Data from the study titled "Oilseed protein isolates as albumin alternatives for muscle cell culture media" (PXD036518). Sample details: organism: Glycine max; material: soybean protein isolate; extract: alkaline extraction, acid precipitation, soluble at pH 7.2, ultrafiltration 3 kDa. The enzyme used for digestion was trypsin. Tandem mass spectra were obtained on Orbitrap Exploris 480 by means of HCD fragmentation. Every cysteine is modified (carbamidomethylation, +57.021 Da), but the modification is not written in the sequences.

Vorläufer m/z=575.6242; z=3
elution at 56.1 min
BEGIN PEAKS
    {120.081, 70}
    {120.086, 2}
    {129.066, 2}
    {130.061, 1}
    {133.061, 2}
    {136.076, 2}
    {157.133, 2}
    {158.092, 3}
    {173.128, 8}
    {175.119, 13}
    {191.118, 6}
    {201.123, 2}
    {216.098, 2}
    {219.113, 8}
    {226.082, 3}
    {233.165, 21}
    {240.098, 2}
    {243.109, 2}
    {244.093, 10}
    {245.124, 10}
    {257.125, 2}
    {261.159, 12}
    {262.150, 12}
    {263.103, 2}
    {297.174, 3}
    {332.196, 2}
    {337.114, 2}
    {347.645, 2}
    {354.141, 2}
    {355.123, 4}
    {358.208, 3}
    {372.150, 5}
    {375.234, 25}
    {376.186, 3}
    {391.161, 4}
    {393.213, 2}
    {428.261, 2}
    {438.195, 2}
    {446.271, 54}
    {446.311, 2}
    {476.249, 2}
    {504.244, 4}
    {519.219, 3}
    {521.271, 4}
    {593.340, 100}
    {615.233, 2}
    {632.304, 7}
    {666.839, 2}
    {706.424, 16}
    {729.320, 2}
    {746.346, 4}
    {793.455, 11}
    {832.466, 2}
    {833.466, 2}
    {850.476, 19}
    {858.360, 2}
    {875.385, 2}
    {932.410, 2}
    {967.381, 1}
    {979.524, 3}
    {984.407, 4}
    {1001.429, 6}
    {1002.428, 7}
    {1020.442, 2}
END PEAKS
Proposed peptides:
1. LFDQQNEGSIFAISR (prob. 99%)
Mods: none
Elemental formula: C76H117N21O25
Monoisotopic mass: 1723.8529 Da
Matched intensity: 91%
Backbone bonds with an ion: 13 of 14
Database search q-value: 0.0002
Protein: Cupin type-1 domain-containing protein (LOC100787186, I1L860)
Taxon: Glycine max
Observed mass: 1723.851 Da
Order taken from the database: L1-F2
Peak identities: [(120.081, "immonium F"), (158.092, "y(1)-17"), (173.128, "int. SI-28"), (175.119, "y(1)"), (191.118, "int. FA-28"), (201.123, "int. SI"), (216.098, "int. DQ-28"), (219.113, "int. FA"), (233.165, "a(2)"), (243.109, "int. QN"), (244.093, "int. DQ"), (245.124, "y(2)-17"), (257.125, "int. QQ"), (261.159, "b(2)"), (262.150, "y(2)"), (263.103, "int. FD"), (297.174, "y(5)^2"), (332.196, "int. IFA"), (358.208, "y(3)-17"), (372.150, "int. DQQ"), (375.234, "y(3)"), (376.186, "b(3)"), (391.161, "int. FDQ"), (428.261, "y(4)-18"), (446.271, "y(4)"), (476.249, "a(4)"), (504.244, "b(4)"), (519.219, "int. FDQQ"), (593.340, "y(5)"), (632.304, "b(5)"), (706.424, "y(6)"), (729.320, "b(6)-17"), (746.346, "b(6)"), (793.455, "y(7)"), (832.466, "y(8)-18"), (833.466, "y(8)-18 M+1"), (850.476, "y(8)"), (858.360, "b(7)-17"), (875.385, "b(7)"), (932.410, "b(8)"), (979.524, "y(9)"), (1001.429, "b(9)-18"), (1002.428, "b(9)-18 M+1")]